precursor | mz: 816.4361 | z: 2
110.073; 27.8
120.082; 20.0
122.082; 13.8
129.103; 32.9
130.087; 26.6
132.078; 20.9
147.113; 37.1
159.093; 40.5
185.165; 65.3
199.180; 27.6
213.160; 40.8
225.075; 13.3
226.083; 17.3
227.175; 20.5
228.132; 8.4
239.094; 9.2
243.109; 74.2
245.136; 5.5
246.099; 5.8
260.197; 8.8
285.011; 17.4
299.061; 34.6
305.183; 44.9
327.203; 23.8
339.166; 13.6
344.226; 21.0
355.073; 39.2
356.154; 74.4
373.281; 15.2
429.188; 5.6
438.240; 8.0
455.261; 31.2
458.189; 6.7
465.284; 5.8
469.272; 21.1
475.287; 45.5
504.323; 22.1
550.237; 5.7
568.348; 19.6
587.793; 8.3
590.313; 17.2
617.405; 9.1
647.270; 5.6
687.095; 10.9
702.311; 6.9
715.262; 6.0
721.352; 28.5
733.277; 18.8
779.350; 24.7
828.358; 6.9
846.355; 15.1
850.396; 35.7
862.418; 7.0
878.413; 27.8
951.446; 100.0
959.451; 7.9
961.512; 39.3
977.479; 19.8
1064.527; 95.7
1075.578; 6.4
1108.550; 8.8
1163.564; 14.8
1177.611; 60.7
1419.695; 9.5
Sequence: VINQLLTEMDGISAK
Probability correct: 0.99
Modified residues: none | Molecular formula: C70H122N18O24S | Precursor error: -1.4 ppm | Bond coverage: 11 of 14 | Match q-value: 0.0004 | Protein: Uncharacterized protein (GSPATT00020752001, A0DVN2) | Location: 612-626 | Measured neutral mass: 1630.858 Da
Matched peaks: y1 at 147.113; y3 at 305.183; y5 at 475.287; y6 at 590.313; y7 at 721.352; y8 at 850.396; y9 at 951.446; y10 at 1064.527; y11 at 1177.611; y13 at 1419.695; b2 at 213.160; b3 at 327.203; b4 at 455.261; b5 at 568.348; y1-H2O at 129.103; y1-NH3 at 130.087; b4-NH3 at 438.240; a2 at 185.165; internal LL-CO at 199.180; internal LL at 227.175; internal IN at 228.132; internal NQ at 243.109

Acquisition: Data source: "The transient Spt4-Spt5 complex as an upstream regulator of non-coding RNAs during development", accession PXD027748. Species of origin: Paramecium tetraurelia. The study examines the role of the Spt4-Spt5 elongation complex in germline non-coding transcription during meiosis in Paramecium tetraurelia. Cells expressing 3xFLAG-tagged Spt4mB or Spt5m, and control cells, were harvested at the start of the sexual cycle, and anti-FLAG pull-downs were analysed by mass spectrometry to identify interacting proteins. The digesting enzyme was trypsin. Acquisition instrument: Q Exactive.